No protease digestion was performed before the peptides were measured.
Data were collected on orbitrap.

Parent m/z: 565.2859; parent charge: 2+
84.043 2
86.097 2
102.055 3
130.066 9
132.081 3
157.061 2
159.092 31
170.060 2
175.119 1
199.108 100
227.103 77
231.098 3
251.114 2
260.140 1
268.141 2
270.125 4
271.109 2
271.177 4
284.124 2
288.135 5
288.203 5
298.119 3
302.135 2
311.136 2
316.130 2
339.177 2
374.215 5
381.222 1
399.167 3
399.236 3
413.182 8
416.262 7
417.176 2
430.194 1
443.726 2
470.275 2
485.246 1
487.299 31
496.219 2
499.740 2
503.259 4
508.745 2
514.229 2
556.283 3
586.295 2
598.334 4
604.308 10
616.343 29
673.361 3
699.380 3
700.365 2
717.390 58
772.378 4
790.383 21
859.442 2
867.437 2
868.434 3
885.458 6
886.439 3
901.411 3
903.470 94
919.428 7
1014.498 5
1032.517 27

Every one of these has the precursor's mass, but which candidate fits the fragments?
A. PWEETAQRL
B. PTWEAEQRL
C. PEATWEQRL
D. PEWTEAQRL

PEWTEAQRL, choice D.

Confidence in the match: 99%
Peak assignments: a2 at 199.108 | y7 at 903.470 | b2 at 227.103 | y6 at 717.390 | immonium W at 159.092 | y4 at 487.299 | y5 at 616.343 | y8 at 1032.517 | b3 at 413.182 | y3 at 416.262 | y7-H2O at 885.458 | y2 at 288.203 | int WT at 288.135 | y8-H2O at 1014.498 | y2-NH3 at 271.177 | int WT-H2O at 270.125 | y5-H2O at 598.334 | y7-NH3 at 886.439 | y3-NH3 at 399.236 | int EW-H2O at 298.119 | int EWT-H2O at 399.167 | y6-H2O at 699.380 | int TE at 231.098 | parent-H2O²⁺ at 556.283 | immonium E at 102.055 | y7-NH3²⁺ at 443.726 | b4 at 514.229 | immonium L/I at 86.097 | y4-NH3 at 470.275 | b4-H2O at 496.219 | int EWT at 417.176 | b8²⁺ at 499.740 | y6-NH3 at 700.365 | int EW at 316.130 | immonium E-H2O at 84.043 | int TEA at 302.135 | int TEA-H2O at 284.124 | int WT-CO at 260.140 | int EAQR at 485.246 | int TEAQ at 430.194